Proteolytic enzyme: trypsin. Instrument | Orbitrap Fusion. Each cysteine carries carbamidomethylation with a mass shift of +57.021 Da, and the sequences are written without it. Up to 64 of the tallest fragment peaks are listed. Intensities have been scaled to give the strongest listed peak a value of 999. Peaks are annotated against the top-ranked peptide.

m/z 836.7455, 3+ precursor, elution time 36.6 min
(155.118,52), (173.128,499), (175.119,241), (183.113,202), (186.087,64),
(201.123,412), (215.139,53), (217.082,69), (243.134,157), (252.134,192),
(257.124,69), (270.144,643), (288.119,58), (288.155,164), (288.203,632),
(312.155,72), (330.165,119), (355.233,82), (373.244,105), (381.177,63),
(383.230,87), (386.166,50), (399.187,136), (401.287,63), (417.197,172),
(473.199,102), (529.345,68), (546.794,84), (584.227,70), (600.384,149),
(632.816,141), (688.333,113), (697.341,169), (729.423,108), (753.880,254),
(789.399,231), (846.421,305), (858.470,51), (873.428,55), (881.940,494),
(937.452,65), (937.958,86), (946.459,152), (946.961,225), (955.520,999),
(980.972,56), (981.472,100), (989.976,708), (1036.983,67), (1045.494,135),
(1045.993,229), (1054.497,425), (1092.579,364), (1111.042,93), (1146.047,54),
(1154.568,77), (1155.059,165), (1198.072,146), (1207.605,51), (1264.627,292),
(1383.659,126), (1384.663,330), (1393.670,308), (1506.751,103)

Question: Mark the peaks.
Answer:
ion	m/z
y1	175.119
y2	288.203
y3	401.287
y4	529.345
y5	600.384
y6	729.423
y7	858.470
y8	955.520
y9	1092.579
y9^2	546.794
y10	1207.605
y11	1264.627
y11^2	632.816
y12	1393.670
y12^2	697.341
y13	1506.751
y13^2	753.880
y14^2	789.399
y15^2	846.421
y16^2	881.940
y17^2	946.459
y18^2	989.976
y19^2	1054.497
y20^2	1111.042
y22^2	1198.072
b2	201.123
b3	288.155
y12-H2O^2	688.333
y16-NH3^2	873.428
y17-H2O^2	937.452
y18-H2O^2	980.972
y18-NH3^2	981.472
y19-H2O^2	1045.494
y19-NH3^2	1045.993
y21-NH3^2	1146.047
b2-H2O	183.113
b3-H2O	270.144
b4-H2O	383.230
a2	173.128
AN internal	186.087
LE-CO internal	215.139
ES internal	217.082
LE internal	243.134
ANA internal	257.124
SEA internal	288.119
SLE-H2O internal	312.155
SLE internal	330.165
QLI internal	355.233
EANA internal	386.166
SSLE internal	417.197
y17-H2O^2 13C	937.958
y17^2 13C	946.961

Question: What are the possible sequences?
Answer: ISSLESEANAIEGDHPEEAQLIR
Probability correct: 0.99
Other contenders: -

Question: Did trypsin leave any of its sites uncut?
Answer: Missed sites: 0.

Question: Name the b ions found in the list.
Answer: b2 and b3.

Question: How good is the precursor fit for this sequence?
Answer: The calculated m/z equals 836.7453; accordingly, the error equals +0.3 ppm.